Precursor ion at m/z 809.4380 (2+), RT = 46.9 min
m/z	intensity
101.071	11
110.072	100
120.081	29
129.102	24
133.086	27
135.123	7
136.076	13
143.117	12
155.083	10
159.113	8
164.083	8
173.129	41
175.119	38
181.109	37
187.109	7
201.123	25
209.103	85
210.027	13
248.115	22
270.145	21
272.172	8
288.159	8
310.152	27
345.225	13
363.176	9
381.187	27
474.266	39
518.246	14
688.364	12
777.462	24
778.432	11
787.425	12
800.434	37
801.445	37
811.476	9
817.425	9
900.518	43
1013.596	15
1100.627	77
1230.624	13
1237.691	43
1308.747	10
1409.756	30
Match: HATAHSLVLVDELGR
Chance of being right: 0.99
PTMs: none
Chemical formula: C70H116N22O22
Monoisotopic mass: 1616.8635 Da
Precursor error: -1.2 ppm
Bonds covered: 11 of 14
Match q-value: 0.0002
Organism: Mus musculus
Order not fixed by the main ion series: H1-A2, V10-D11, L13-G14
Interpreted peaks: 110.072 [imm. H] | 173.129 [internal SL-CO] | 175.119 [y1+] | 181.109 [a2+] | 201.123 [internal SL] | 209.103 [b2+] | 310.152 [b3+] | 345.225 [y3+] | 363.176 [b4-H2O+] | 381.187 [b4+] | 474.266 [y4+] | 518.246 [b5+] | 688.364 [y6+] | 800.434 [prec-H2O++] | 801.445 [y7+] | 817.425 [b8+] | 900.518 [y8+] | 1013.596 [y9+] | 1100.627 [y10+] | 1237.691 [y11+] | 1308.747 [y12+] | 1409.756 [y13+]

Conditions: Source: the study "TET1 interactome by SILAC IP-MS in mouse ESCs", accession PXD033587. Sample organism: Mus musculus. Sample details: material: embryonic stem cells; silac mix: Tet1 FLAG IP (light) vs empty vector IP (heavy). The peptides result from digestion with trypsin. The peptide ions were fragmented by HCD; the mass spectrometer was LTQ Orbitrap Velos.